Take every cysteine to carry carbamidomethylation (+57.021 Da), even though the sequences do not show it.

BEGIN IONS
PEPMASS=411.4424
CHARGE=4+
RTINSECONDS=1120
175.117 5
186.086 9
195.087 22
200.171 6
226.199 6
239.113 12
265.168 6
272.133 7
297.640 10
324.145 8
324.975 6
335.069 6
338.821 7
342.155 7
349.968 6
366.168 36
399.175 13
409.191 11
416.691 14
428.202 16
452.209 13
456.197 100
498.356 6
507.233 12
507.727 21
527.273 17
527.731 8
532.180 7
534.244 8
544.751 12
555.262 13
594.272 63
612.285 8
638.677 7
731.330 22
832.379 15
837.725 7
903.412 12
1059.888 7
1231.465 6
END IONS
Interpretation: HGFGGVGQATHGQHN(-17.03)R (more likely than not)
Observed mass: 1641.740 Da
Peak annotations:
175.117,y1 +R
272.133,y2 +N(-17.03)
409.191,y3 +H
594.272,y5 +GQ
297.640,y5++
731.330,y6 +H
366.168,y6++
832.379,y7 +T
416.691,y7++
903.412,y8 +A
452.209,y8++
544.751,y10++ +GQ
195.087,b2 +HG
342.155,b3 +F
399.175,b4 +G
456.197,b5 +G
555.262,b6 +V
612.285,b7 +G
507.233,y9-H2O++
507.727,y9-NH3++
324.145,b3-H2O
428.202,a5
186.086,internal GQ
239.113,internal TH

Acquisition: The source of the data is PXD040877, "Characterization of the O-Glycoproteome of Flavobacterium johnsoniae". Sample origin: Flavobacterium johnsoniae UW101. Sample conditions: strain: UW101; material: soluble fraction; extract: SDS-PAGE gel bands, trypsin digest. The enzyme used for digestion was trypsin. The peptides were measured on Orbitrap Fusion Lumos.